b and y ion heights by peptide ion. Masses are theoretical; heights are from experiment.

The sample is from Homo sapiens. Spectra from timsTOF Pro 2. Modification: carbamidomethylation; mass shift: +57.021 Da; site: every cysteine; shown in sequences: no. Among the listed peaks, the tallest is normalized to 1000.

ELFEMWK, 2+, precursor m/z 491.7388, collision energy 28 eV
333.192,853 <y2>
464.233,902 <y3>
593.275,1000 <y4>
740.344,993 <y5>
853.428,182 <y6>

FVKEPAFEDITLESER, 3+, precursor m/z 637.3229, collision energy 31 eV
367.688,842 <y6 2+>
391.194,352 <y3>
504.282,312 <b4>
520.236,974 <y4>
532.258,668 <b9 2+>
588.800,411 <b10 2+>
633.320,875 <y5>
639.324,510 <b11 2+>
672.372,326 <b6>
703.844,237 <y12 2+>
734.368,1000 <y6>
819.440,368 <b7>
847.452,395 <y7>
948.483,342 <b8>
962.479,701 <y8>
1063.510,224 <b9>
1091.521,424 <y9>
1176.594,191 <b10>
1277.641,395 <b11>
1406.680,135 <y12>

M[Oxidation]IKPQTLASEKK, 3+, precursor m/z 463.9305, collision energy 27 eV
307.670,1000 <b5 2+>
562.320,643 <y5>
565.332,519 <y10 2+>
614.333,260 <b5>
675.404,162 <y6>
715.381,703 <b6>
776.451,368 <y7>
1001.563,141 <y9>

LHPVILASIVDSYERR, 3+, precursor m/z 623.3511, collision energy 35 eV
251.150,281 <b2>
331.220,217 <y2>
460.263,142 <y3>
598.307,252 <y10 2+>
623.364,411 <b12 2+>
654.849,150 <y11 2+>
710.358,196 <y5>
711.391,208 <y12 2+>
760.925,241 <y13 2+>
809.452,1000 <y14 2+>
831.509,185 <b8>
924.453,290 <y7>
1195.607,129 <y10>
1308.691,156 <y11>

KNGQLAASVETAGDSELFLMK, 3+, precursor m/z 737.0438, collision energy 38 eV
278.153,639 <y2>
391.237,504 <y3>
428.225,591 <b4>
435.246,644 <b9 2+>
499.767,744 <b10 2+>
541.309,1000 <b5>
612.346,383 <b6>
651.390,683 <y5>
671.833,130 <b14 2+>
683.383,309 <b7>
770.416,478 <b8>
780.432,574 <y6>
867.464,396 <y7>
869.484,630 <b9>
966.489,287 <b19 2+>
982.491,322 <y8>
998.527,509 <b10>
1039.513,622 <y9>
1099.574,430 <b11>
1110.550,309 <y10>
1211.598,335 <y11>
1342.660,509 <b14>

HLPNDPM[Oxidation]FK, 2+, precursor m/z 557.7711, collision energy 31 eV
251.150,1000 <b2>
538.269,546 <y4>
577.273,606 <b5>
653.296,519 <y5>
767.339,524 <y6>
821.361,678 <b7>
864.392,492 <y7>

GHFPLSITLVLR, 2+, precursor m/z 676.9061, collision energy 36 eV
342.156,834 <b3>
500.355,636 <y4>
552.293,623 <b5>
914.603,523 <y8>
1011.656,1000 <y9>
1158.724,384 <y10>

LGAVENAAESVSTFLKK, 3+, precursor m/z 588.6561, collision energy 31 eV
242.150,322 <b3>
362.224,560 <y6 2+>
636.408,133 <y5>
647.854,524 <y12 2+>
712.375,1000 <y13 2+>
723.440,402 <y6>
761.909,416 <y14 2+>
822.508,276 <y7>
825.938,573 <y16 2+>
909.540,325 <y8>
942.453,255 <b10>
1038.583,584 <y9>
1109.620,266 <y10>
1294.700,178 <y12>

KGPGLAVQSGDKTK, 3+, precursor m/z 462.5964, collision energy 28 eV
340.198,264 <b4>
376.255,175 <y3>
453.282,458 <b5>
467.254,414 <y9 2+>
524.319,573 <b6>
548.304,369 <y5>
600.833,338 <y12 2+>
620.338,379 <b13 2+>
623.388,764 <b7>
629.344,169 <y13 2+>
635.336,630 <y6>
751.446,210 <b8>
763.394,1000 <y7>
838.478,328 <b9>
862.463,108 <y8>
1010.527,309 <b11>
1103.605,302 <y11>